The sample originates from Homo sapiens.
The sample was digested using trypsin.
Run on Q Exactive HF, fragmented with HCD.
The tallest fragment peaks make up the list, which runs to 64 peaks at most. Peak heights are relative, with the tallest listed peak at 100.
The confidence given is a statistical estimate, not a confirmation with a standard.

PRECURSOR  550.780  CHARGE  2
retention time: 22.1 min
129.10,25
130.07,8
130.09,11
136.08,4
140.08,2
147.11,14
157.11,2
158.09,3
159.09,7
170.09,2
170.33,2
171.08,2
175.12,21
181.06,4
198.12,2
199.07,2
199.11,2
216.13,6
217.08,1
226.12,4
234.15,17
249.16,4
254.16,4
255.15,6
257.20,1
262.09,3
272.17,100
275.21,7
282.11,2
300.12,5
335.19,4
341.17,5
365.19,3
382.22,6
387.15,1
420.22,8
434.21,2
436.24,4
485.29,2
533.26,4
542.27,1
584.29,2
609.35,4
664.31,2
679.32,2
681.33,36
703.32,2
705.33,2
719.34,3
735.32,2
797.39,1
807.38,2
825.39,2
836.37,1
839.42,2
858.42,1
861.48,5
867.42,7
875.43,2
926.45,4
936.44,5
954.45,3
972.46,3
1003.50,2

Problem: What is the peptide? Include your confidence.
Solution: PQRPSDWSK
P(correct): 0.99

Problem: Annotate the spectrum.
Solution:
129.10 → y1-H2O
130.09 → y1-NH3
147.11 → y1
159.09 → imm. W
198.12 → a2
216.13 → y2-H2O
226.12 → b2
234.15 → y2
282.11 → internal-PSD-H2O
300.12 → internal-PSD
341.17 → b6++
365.19 → b3-NH3
382.22 → b3
420.22 → y3
434.21 → b7++
542.27 → p-NH3++
664.31 → b6-NH3
681.33 → b6
719.34 → y6
839.42 → a7
858.42 → y7-NH3
867.42 → b7
875.43 → y7
926.45 → a8
936.44 → b8-H2O
954.45 → b8
1003.50 → y8

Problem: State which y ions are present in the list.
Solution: y1, y2, y3, y6, y7 and y8.